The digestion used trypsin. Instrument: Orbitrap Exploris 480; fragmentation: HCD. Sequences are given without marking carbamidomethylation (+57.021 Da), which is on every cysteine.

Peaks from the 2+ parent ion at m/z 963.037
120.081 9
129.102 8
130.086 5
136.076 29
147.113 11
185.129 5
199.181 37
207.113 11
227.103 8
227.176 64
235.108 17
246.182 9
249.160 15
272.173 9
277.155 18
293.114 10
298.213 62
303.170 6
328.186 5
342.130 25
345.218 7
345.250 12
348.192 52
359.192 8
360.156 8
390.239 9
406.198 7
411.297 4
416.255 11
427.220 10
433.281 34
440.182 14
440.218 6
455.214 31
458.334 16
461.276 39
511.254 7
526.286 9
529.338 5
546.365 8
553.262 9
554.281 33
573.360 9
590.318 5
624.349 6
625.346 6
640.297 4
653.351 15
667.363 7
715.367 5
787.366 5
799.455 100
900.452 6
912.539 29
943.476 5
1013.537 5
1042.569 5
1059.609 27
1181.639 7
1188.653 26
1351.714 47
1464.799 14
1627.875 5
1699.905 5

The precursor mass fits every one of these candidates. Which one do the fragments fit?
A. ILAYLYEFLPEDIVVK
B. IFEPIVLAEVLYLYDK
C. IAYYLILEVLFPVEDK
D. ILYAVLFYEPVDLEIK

Select A (ILAYLYEFLPEDIVVK).

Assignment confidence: confident, 99%
Labelled peaks: y1 147.113, y2 246.182, y3 345.250, y4 458.334, y5 573.360, y7 799.455, y8 912.539, y9 1059.609, y10 1188.653, y11 1351.714, y12 1464.799, y13 1627.875, b2 227.176, b3 298.213, b4 461.276, b8 1013.537, y1-18 129.102, y1-17 130.086, a2 199.181, a4 433.281, int(LA) 185.129, int(AY-28) 207.113, int(PE) 227.103, int(AY) 235.108, int(YL-28) 249.160, int(YL) 277.155, int(YE) 293.114, int(DIV) 328.186, int(PED) 342.130, int(LAY) 348.192, int(LYE) 406.198, int(YEF) 440.182, int(YLY) 440.218, int(LPED) 455.214, int(AYLY) 511.254, int(LYEF) 553.262, int(PEDIV) 554.281, int(PEDIVV) 653.351, immonium F 120.081, immonium Y 136.076